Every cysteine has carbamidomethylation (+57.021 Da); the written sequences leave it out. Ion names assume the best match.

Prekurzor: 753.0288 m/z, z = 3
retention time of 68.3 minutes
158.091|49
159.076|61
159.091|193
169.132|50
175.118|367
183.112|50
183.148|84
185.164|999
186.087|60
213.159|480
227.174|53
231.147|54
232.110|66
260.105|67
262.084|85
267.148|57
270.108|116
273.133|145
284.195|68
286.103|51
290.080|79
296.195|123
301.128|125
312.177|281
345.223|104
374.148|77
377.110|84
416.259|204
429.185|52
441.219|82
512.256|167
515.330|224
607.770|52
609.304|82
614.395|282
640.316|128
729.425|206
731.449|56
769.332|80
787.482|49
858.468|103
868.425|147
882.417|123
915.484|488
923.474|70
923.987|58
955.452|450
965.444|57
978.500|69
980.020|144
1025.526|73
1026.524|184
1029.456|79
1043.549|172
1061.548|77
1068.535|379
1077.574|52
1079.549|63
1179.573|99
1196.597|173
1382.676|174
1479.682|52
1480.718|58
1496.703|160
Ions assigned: 158.091 (y1-NH3); 175.118 (y1); 345.223 (y3); 416.259 (y4); 515.330 (y5); 607.770 (b10^2); 609.304 (b5); 614.395 (y6); 729.425 (y7); 769.332 (b6); 858.468 (y8); 882.417 (b7); 915.484 (y9); 1025.526 (y10-H2O); 1026.524 (y10-NH3); 1029.456 (b8); 1043.549 (y10)
Candidate: KFFGECLM[Oxidation]NAQGEDVVAGIR (secure)
Mods: oxidation on M8
Chemical formula: C97H153N27O31S2
Monoisotopic mass: 2256.0667 Da
Error: -1.0 ppm
Explained intensity: 31%
Cleavages seen: 13 of 19
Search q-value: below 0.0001
Order not shown by the fragments: K1-E5, N9-A10, G18-I19
Probably co-isolated: LVASECVNWQLSDLQAEHR, 3+, precursor 752.36. Ions: 213.159 (b2); 284.195 (b3); 312.177 (y2); 441.219 (y3); 512.256 (y4); 640.316 (y5); 868.425 (y7); 955.452 (y8); 1068.535 (y9); 1196.597 (y10); 1382.676 (y11)

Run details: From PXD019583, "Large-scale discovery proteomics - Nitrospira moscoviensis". Biological source: Nitrospira moscoviensis. Experimental condition: run type: fraction series; strain: M-1; genome: NZ_CP011801.1; material: cells; medium: NOB mineral salts medium with nitrite; setting: membrane bioreactor, steady state; extract: soluble protein fraction, high pH reversed-phase fractionated; fraction: high pH fraction 6. Protease used: trypsin. The instrument used was Q Exactive.